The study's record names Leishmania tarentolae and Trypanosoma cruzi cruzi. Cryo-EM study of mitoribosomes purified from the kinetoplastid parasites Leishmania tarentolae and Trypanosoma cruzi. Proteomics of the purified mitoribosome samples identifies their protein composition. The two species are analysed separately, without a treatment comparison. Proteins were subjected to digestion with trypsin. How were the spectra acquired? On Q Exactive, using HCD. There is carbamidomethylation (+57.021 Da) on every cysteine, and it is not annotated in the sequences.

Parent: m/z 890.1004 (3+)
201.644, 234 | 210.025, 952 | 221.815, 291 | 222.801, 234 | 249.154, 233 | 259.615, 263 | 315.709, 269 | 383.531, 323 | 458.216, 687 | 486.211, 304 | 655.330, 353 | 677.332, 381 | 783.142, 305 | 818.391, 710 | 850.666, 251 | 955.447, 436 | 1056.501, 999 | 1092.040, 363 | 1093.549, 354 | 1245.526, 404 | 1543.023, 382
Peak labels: 655.330 y5, 818.391 y6, 955.447 y7, 1056.501 y8, 1092.040 y18++, 486.211 b4, 458.216 a4
Suggested sequence: YANHPNRQSGVQFLTHYNTHQR (weak)